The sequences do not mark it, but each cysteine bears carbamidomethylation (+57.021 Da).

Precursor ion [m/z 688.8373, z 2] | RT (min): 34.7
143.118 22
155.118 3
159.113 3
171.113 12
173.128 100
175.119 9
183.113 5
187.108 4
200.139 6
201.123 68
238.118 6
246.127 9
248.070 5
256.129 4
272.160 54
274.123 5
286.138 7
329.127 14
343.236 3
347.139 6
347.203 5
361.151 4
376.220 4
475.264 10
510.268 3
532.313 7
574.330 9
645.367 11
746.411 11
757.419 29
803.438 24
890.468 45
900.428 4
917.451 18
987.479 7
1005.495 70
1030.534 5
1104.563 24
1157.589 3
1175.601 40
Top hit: VSCICPQGVQTK (confidence 90%)
Modified residues: only the fixed ones
Chemical formula: C56H97N17O19S2
Intensity explained: 14%
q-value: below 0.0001
Protein's organism: Cupriavidus metallidurans
Residues whose order the peaks leave open: V1-S2, P6-Q7, G8-V9, Q10-K12
Interpreted peaks:
y7	757.419
y8	917.451
b3-H2O	329.127
y5	532.313
b3	347.139
y9	1030.534
y3	376.220
b2	187.108
y8-NH3	900.428
a2	159.113
Likely interfering peptide: TVAVDSGTAVQATR, 2+, precursor 688.36. Ions: y1 175.119, b2 201.123, b3 272.160, y3 347.203, y4 475.264, y5 574.330, y6 645.367, y7 746.411, y8 803.438, y9 890.468, y10 1005.495, y11 1104.563, y12 1175.601

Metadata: Sample from Cupriavidus metallidurans CH34. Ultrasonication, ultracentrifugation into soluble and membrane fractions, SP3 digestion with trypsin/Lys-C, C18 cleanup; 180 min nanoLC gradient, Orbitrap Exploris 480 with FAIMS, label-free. Conditions of this sample: medium: Tris-buffered mineral salt medium with sodium gluconate. For digestion, trypsin was used. Mass spectrometer: Orbitrap Exploris 480. Fragmentation method: HCD.